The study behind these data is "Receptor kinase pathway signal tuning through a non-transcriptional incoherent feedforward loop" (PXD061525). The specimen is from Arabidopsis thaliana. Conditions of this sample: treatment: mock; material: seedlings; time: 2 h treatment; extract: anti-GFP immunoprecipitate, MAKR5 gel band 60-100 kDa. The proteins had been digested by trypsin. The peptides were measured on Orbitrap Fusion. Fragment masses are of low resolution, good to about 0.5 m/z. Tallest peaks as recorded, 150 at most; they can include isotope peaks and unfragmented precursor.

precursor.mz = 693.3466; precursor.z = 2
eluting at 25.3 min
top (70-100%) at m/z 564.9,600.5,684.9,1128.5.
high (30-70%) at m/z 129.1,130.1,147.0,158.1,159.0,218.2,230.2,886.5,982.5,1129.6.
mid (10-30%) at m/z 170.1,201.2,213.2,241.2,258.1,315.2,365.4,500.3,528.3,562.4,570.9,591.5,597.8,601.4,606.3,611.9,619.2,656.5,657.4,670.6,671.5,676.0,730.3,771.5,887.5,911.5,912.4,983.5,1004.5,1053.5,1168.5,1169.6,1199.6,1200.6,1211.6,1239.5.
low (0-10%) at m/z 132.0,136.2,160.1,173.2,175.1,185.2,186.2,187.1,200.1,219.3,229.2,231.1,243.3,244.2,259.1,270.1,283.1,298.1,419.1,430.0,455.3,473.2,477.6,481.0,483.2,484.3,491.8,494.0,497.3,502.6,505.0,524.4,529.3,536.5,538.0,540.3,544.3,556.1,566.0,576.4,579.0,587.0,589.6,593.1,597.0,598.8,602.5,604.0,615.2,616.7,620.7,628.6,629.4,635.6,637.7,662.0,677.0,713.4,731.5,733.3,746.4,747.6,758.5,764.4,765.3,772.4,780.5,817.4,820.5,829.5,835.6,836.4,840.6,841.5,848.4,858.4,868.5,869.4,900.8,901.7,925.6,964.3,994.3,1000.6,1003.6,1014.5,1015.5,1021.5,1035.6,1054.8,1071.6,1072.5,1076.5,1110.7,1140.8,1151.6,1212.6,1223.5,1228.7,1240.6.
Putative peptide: WAGGKDDKYFAK (prob. 0.99)
Calculated mass: 1384.6776 Da
Error: +0.8 ppm
Share of listed intensity explained: 49%
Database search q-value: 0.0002
Annotated peaks: 147.0 y1 | 218.2 y2 | 365.4 y3 | 528.3 y4 | 656.5 y5 | 771.5 y6 | 886.5 y7 | 1014.5 y8 | 1071.6 y9 | 536.5 y9++ | 1128.5 y10 | 564.9 y10++ | 1199.6 y11 | 600.5 y11++ | 258.1 b2 | 315.2 b3 | 500.3 b5 | 615.2 b6 | 730.3 b7 | 858.4 b8 | 1021.5 b9 | 1168.5 b10 | 1239.5 b11 | 129.1 y1-H2O | 130.1 y1-NH3 | 200.1 y2-H2O | 868.5 y7-H2O | 1110.7 y10-H2O | 483.2 b5-NH3 | 713.4 b7-NH3 | 841.5 b8-NH3 | 1003.6 b9-H2O | 1004.5 b9-NH3 | 230.2 a2 | 1211.6 a11 | 136.2 Imm-Y | 529.3 y4 13C | 657.4 y5 13C | 772.4 y6 13C | 887.5 y7 13C | 1129.6 y10 13C | 1200.6 y11 13C | 1240.6 b11 13C